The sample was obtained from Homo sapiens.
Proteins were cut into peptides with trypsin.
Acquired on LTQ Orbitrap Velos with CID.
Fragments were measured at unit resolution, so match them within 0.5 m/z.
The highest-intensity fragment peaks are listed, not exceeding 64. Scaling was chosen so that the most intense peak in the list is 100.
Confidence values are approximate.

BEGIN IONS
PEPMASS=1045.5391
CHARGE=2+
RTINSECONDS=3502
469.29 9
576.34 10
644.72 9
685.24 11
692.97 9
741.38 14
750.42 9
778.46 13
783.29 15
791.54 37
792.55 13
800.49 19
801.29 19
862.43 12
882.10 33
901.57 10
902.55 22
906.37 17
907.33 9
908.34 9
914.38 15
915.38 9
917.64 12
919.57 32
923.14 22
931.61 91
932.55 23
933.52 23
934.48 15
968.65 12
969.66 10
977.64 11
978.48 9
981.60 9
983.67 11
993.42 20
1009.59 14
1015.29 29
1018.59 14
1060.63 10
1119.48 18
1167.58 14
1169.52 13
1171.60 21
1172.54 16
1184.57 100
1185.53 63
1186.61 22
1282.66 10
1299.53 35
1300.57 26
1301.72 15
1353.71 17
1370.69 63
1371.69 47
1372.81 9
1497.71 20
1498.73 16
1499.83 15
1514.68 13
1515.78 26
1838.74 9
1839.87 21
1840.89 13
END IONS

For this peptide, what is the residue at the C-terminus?
Lysine [K].

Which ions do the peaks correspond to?
576.34 (y5) | 791.54 (y7) | 919.57 (y8) | 1184.57 (y10) | 1370.69 (y11) | 800.49 (y13^2+) | 882.10 (y14^2+) | 931.61 (y15^2+) | 906.37 (b7) | 1171.60 (b9) | 1299.53 (b10) | 1514.68 (b12) | 1838.74 (b15) | 968.65 (b16^2+) | 901.57 (y8-H2O) | 902.55 (y8-NH3) | 1167.58 (y10-NH3) | 1353.71 (y11-NH3) | 1282.66 (b10-NH3) | 1497.71 (b12-NH3) | 792.55 (y7 isotope) | 907.33 (b7 isotope) | 1172.54 (b9 isotope) | 1185.53 (y10 isotope) | 1300.57 (b10 isotope) | 1371.69 (y11 isotope)

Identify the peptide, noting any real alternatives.
LDVYTQWHQQSQSTK(+8)PK(+8)
Confidence: 99%

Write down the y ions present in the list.
y5, y7, y8, y10, y11, y13, y14 and y15.